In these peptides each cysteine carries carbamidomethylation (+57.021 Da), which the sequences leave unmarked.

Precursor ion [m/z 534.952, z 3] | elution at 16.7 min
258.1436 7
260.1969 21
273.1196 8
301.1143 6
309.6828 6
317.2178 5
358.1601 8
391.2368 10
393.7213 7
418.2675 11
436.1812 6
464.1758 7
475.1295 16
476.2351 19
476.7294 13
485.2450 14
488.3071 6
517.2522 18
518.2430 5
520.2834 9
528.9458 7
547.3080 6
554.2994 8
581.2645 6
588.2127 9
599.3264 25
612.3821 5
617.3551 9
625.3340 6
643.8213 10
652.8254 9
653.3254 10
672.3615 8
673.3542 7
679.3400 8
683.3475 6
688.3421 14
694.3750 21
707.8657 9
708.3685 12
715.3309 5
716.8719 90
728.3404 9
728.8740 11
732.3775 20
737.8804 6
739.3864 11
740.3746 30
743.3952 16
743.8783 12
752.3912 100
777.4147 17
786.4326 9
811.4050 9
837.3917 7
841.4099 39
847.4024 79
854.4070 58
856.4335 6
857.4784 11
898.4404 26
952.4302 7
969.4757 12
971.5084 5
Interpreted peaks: b_3 258.1436, y_5^2 309.6828, p-H2O^3 528.9458, y_11^2 673.3542, y_12-H2O^2 707.8657, y_12-NH3^2 708.3685, y_12^2 716.8719, b_13^2 728.8740, y_13-H2O^2 743.3952, y_13-NH3^2 743.8783, y_13^2 752.3912
Match: VASIREEAESRLDK, probability 90%
Modified residues: none | Calculated mass: 1601.8373 Da | Cleavages seen: 5 of 13 | Neutral mass: 1601.834 Da

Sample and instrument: Derived from Myxococcus xanthus. Recorded for this sample: material: cells; treatment: biotin 100 µM and cephalexin 35 µg/ml; time: 4 h; medium: 1% CTT liquid medium; extract: streptavidin enrichment of biotinylated proteins, on-bead tryptic digest. Enzymatic digestion was performed using trypsin. Spectra were acquired by HCD fragmentation; the instrument was Orbitrap Exploris 480.